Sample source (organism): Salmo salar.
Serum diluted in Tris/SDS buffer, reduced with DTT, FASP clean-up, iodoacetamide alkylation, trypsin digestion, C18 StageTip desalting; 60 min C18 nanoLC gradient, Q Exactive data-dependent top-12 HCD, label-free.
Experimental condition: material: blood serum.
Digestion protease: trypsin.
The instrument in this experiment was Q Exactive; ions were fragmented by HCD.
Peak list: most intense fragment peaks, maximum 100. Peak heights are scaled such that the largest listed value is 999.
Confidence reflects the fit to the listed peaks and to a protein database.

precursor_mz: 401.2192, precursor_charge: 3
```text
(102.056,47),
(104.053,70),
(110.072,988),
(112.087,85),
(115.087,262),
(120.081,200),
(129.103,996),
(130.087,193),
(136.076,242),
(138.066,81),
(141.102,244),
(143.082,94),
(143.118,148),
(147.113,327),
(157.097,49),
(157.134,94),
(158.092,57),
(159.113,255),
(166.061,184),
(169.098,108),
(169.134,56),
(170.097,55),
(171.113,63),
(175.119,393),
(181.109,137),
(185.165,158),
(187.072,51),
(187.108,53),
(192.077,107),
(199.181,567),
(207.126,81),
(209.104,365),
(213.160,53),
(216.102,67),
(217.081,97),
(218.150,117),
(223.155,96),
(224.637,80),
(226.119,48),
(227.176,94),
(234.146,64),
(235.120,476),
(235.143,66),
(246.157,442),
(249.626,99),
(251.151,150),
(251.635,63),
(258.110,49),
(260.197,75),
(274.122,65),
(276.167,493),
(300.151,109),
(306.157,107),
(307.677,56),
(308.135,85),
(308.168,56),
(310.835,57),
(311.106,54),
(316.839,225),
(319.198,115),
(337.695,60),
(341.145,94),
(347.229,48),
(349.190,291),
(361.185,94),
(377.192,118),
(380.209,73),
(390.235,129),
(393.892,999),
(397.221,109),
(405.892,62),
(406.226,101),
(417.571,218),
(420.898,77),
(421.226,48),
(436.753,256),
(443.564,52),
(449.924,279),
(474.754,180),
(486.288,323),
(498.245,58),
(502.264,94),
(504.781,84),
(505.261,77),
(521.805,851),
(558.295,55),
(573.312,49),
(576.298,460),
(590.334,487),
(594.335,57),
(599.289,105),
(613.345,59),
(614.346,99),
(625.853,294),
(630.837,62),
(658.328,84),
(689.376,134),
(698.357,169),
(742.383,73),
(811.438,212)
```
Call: GVPHLVTHDAR (99%)
Mods: none
Mass error: -0.5 ppm
Cleavages seen: 9 of 10
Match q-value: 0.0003
Precursor neutral mass: 1200.636 Da
Residues the ladder does not order: G1-V2
Peak assignments:
110.072 imm. H
112.087 imm. R-NH3
129.103 a(2)
157.097 b(2)
158.092 y(1)-NH3
175.119 y(1)
246.157 y(2)
249.626 y(4)²⁺
300.151 y(5)²⁺
316.839 y(8)³⁺
349.190 y(9)³⁺
361.185 y(3)
397.221 y(7)-H2O²⁺
406.226 y(7)²⁺
474.754 y(8)²⁺
486.288 b(5)-H2O
498.245 y(4)
505.261 b(10)-H2O²⁺
599.289 y(5)
698.357 y(6)
811.438 y(7)